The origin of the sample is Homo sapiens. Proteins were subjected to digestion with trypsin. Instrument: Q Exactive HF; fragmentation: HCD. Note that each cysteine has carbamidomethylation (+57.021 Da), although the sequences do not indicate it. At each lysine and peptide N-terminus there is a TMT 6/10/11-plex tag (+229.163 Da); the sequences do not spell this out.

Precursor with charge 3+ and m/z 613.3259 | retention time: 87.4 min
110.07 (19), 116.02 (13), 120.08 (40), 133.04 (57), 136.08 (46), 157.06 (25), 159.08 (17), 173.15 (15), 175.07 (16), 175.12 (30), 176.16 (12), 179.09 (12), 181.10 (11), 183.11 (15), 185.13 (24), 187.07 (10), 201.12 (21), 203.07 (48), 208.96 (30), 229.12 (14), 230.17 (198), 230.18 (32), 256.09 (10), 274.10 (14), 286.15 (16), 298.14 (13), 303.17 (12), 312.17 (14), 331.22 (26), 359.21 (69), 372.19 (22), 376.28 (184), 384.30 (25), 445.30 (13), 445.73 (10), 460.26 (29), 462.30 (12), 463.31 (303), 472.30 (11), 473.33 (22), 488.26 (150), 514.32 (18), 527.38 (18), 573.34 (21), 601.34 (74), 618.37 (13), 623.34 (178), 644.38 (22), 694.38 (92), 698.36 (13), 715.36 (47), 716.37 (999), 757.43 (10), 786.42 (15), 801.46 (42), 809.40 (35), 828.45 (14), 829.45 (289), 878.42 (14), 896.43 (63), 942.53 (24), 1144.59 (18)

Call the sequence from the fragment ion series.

A neutral mass of 1836.956 Da follows from the precursor at m/z 613.3259 with charge 3+.

Beginning at water plus a proton (19.018), read the y ions from the C-terminus:
y1 376.28: +357.26 = K(+229.16)
y2 463.31: +87.03 = S
y3 623.34: +160.03 = C(+57.02)
y4 694.38: +71.04 = A
y5 809.40: +115.02 = D
y6 896.43: +87.03 = S
From: last y ion; to: whole peptide (MH+); difference: 941.53 = residues not identified by this step

b ions, from the N-terminus, starting at a proton (1.007):
b1 359.21: +358.20 = E with the terminal +229.16
b2 488.26: +129.05 = E
b3 601.34: +113.08 = L/I
b4 716.37: +115.03 = D
b5 829.45: +113.08 = L/I
b6 942.53: +113.08 = L/I
b8 1144.59: +202.06 = possibly A + M, or D + S

Record: peptide EEIDILSDACSK, matched; mass 1836.954 Da, calculated. The ladders do not distinguish L from I.

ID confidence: 99%
Explained peaks: 716.37 b4, 463.31 y2, 829.45 b5, 230.17 cleaved tag, 376.28 y1, 623.34 y3, 488.26 b2, 694.38 y4, 601.34 b3, 359.21 b1, 896.43 y6, 133.04 imm. C(cam), 203.07 internal SD, 801.46 a5, 809.40 y5, 460.26 a2, 331.22 a1, 942.53 b6, 573.34 a3, 201.12 internal LS, 1144.59 b8, 159.08 internal DA-CO, 175.07 internal SD-CO, 183.11 internal LS-H2O, 274.10 internal SDA, 878.42 y6-H2O, 312.17 y3++, 229.12 internal ID, 698.36 b4-H2O, 445.30 y2-H2O, 303.17 y3-H2O++, 256.09 internal SDA-H2O, 187.07 internal DA